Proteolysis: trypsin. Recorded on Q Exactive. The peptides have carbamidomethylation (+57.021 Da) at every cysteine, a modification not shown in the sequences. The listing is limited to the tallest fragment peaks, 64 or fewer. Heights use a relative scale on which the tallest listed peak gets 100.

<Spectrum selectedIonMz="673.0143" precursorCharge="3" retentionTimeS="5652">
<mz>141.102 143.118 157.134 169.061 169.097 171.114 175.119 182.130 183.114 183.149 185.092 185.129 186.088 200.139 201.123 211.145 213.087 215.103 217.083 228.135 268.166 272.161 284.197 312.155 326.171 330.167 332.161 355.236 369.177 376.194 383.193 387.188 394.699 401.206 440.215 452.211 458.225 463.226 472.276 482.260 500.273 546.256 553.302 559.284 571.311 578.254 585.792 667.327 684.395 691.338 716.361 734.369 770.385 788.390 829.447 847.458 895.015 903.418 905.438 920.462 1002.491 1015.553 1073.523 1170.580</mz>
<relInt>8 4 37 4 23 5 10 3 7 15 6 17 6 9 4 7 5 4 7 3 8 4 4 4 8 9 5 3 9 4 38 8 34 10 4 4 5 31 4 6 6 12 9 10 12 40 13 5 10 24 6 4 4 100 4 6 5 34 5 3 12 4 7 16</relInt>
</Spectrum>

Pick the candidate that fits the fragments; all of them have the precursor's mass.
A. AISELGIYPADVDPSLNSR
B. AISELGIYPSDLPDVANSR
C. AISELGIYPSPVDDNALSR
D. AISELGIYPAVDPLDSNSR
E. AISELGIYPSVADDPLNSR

Answer: D
Ion types: b and y; matched: 16 for A, 12 for B, 11 for C, 21 for D and 12 for E.

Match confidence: secure
Peak assignments: 175.119 -> y1; 376.194 -> y3; 463.226 -> y4; 578.254 -> y5; 691.338 -> y6; 788.390 -> y7; 394.699 -> y7^2; 903.418 -> y8; 452.211 -> y8^2; 1002.491 -> y9; 1073.523 -> y10; 1170.580 -> y11; 585.792 -> y11^2; 667.327 -> y12^2; 185.129 -> b2; 272.161 -> b3; 401.206 -> b4; 571.311 -> b6; 684.395 -> b7; 847.458 -> b8; 1015.553 -> b10; 770.385 -> y7-18; 383.193 -> b4-18; 553.302 -> b6-18; 829.447 -> b8-18; 157.134 -> a2; 141.102 -> internal PA-28; 143.118 -> internal LG-28; 169.097 -> internal PA; 171.114 -> internal LG; 183.114 -> internal IS-18; 183.149 -> internal PL-28; 185.092 -> internal DP-28; 201.123 -> internal IS; 211.145 -> internal PL; 213.087 -> internal DP; 215.103 -> internal VD; 217.083 -> internal SE; 268.166 -> internal PAV; 284.197 -> internal LGI; 312.155 -> internal VDP; 326.171 -> internal DPL; 330.167 -> internal ISE; 332.161 -> internal YPA; 387.188 -> internal SELG